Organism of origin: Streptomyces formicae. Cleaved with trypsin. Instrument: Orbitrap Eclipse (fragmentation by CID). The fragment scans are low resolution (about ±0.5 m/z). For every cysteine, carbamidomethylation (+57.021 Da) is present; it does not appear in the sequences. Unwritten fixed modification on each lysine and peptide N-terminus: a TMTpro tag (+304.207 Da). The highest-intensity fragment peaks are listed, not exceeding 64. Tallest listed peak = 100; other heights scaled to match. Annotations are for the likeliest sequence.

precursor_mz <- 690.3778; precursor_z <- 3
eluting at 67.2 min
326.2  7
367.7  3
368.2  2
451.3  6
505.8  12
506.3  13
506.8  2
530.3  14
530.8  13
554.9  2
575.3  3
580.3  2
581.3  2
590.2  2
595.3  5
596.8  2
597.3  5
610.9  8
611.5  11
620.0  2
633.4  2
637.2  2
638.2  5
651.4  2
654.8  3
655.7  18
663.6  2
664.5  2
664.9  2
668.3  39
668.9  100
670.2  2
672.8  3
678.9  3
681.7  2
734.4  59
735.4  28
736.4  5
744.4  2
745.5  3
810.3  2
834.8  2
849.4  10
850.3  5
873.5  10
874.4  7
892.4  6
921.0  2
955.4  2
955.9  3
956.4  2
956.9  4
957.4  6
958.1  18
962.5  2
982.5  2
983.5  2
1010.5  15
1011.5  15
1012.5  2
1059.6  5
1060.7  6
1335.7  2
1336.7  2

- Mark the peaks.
  y4 734.4
b8 2+ 668.3
y4 iso1 735.4
b5 1010.5
y7 2+ 530.3
b5 2+ 506.3
b4 873.5
y5 849.4
b7 2+ 610.9
y1 451.3
y7 1059.6
y5 iso1 850.3
y4 2+ 367.7
y2 580.3
b3 744.4
b8 1335.7
b8 iso1 1336.7
y6 962.5

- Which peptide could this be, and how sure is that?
  YLYEHPLDPGEK, secure, 99%

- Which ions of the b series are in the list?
  b3, b4, b5, b7 and b8.

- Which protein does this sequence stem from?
  Putative secreted protein (KY5_7005c, A0A291QKN4), residues 117 to 128.